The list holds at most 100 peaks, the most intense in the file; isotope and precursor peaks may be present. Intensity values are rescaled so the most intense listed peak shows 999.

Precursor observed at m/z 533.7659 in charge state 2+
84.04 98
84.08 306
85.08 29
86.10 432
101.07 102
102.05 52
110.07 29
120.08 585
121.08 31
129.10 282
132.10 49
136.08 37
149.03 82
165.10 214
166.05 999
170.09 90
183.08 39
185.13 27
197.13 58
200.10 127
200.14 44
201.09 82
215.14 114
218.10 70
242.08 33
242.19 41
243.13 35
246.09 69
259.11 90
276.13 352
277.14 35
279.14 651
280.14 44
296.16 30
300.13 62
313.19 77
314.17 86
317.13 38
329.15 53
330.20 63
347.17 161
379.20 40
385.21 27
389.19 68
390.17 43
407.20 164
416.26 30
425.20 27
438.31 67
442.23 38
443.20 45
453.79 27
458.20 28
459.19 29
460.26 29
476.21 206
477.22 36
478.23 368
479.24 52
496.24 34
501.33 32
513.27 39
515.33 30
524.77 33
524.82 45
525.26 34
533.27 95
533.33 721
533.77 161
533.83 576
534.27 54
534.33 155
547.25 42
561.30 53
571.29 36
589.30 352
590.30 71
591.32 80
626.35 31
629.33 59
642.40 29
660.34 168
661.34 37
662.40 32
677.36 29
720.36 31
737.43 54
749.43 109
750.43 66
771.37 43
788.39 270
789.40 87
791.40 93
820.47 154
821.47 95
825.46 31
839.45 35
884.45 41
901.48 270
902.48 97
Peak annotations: 166.05 = y1, 279.14 = y2, 407.20 = y3, 478.23 = y4, 591.32 = y5, 720.36 = y6, 791.40 = y7, 276.13 = b2, 347.17 = b3, 476.21 = b4, 589.30 = b5, 660.34 = b6, 788.39 = b7, 901.48 = b8, 215.14 = y2-CH4SO, 389.19 = y3-H2O, 390.17 = y3-NH3, 259.11 = b2-NH3, 458.20 = b4-H2O, 459.19 = b4-NH3, 571.29 = b5-H2O, 771.37 = b7-NH3, 884.45 = b8-NH3, 561.30 = a5, 524.77 = parent-H2O^2+, 183.08 = internal AE-H2O, 185.13 = internal IA, 200.10 = internal QA, 201.09 = internal AE, 243.13 = internal EI, 296.16 = internal AEI-H2O, 313.19 = internal IAQ, 314.17 = internal AEI, 329.15 = internal QAE, 385.21 = internal AEIA, 442.23 = internal QAEI, 84.04 = E-H2O immonium, 86.10 = L/I immonium, 101.07 = Q immonium, 102.05 = E immonium, 120.08 = F immonium, 121.08 = F immonium 13C, 277.14 = b2 13C, 280.14 = y2 13C, 477.22 = b4 13C, 479.24 = y4 13C, 590.30 = b5 13C, 661.34 = b6 13C, 789.40 = b7 13C, 902.48 = b8 13C
Proposed sequence: FQAEIAQLM[Oxidation] (99%)
Modified residues: oxidation on M9 | Elemental formula: C47H75N11O15S | Monoisotopic mass: 1065.5165 Da | Mass error: +0.7 ppm | Bonds covered: 7 of 8 | Neutral mass: 1065.517 Da | Residues whose order the peaks leave open: F1-Q2
Probably mixed in: NMASFVRQL, charge 2, m/z 533.28; its peaks: 132.10 = y1, 246.09 = b2, 317.13 = b3, 416.26 = y3, 515.33 = y4, 662.40 = y5, 749.43 = y6, 820.47 = y7

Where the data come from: The sample derives from Homo sapiens. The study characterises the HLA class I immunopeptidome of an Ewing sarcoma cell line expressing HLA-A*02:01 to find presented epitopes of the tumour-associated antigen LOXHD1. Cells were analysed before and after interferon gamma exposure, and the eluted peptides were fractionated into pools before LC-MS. Sample conditions: run type: fraction series; strain: SK-N-MC expressing HLA-A*02:01; material: cells; health: Ewing sarcoma; treatment: interferon gamma; dose: 100 IU/mL; time: 24 h; extract: HLA class I peptides (bb7.2 immunoprecipitation); fraction: 6. Prep note: protease digestion skipped. Recorded with HCD fragmentation (instrument: Orbitrap Fusion).